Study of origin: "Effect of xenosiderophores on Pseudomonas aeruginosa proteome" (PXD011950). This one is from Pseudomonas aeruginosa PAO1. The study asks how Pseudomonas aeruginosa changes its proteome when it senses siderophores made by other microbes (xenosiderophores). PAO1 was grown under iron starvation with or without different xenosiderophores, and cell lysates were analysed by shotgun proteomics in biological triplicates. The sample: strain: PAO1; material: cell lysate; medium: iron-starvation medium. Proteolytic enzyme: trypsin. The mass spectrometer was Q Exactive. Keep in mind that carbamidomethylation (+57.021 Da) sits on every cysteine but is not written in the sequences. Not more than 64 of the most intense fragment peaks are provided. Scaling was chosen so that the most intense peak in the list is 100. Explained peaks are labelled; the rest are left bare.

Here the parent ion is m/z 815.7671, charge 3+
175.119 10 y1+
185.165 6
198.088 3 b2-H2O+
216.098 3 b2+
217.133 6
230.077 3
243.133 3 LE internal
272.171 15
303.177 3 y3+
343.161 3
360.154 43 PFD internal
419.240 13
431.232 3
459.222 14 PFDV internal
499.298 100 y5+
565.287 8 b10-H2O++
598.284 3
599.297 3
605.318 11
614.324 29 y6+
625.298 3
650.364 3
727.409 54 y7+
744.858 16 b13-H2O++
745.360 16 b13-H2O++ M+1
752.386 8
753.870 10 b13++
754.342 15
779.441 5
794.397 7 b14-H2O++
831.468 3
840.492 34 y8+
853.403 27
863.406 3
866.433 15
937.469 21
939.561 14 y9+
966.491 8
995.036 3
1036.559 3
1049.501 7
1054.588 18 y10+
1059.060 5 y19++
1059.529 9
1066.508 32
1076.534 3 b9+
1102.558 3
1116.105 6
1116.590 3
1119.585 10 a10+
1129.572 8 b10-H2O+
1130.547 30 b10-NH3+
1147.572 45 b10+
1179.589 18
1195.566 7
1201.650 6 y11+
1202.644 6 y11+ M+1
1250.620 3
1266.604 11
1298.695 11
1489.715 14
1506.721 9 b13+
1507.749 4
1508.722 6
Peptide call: QSLESLRDFAPFDVILDPVGAR 99%
Formula: C110H173N29O34 | Monoisotopic mass: 2444.2700 Da | Precursor mass error: +3.9 ppm | Organism: Pseudomonas aeruginosa | Measured neutral mass: 2444.279 Da | Residues whose order the peaks leave open: Q1-S2, E4-F9, P18-V19, G20-A21